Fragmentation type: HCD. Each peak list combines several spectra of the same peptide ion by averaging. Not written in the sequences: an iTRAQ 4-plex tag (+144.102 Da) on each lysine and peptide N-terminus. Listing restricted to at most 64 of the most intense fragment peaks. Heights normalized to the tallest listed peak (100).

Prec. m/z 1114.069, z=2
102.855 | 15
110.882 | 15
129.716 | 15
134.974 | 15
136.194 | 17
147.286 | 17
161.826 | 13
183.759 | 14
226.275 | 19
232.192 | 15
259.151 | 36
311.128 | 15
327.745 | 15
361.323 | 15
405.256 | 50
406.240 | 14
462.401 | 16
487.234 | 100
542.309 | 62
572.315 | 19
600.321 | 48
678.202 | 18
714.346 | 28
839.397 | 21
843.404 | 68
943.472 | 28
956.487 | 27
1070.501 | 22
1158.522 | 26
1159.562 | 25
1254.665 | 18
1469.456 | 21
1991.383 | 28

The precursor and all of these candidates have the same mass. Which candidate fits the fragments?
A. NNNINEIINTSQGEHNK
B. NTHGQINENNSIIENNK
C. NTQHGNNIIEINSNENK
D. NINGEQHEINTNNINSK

A - NNNINEIINTSQGEHNK. Looking at matched b and y ions, we get 8 for A, 2 for B, 2 for C and 2 for D.

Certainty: 99%
Interpreted peaks:
b1	259.151
y2	405.256
b3	487.234
y3	542.309
b4	600.321
y6-NH3	839.397
b6	843.404
y7	943.472
b7	956.487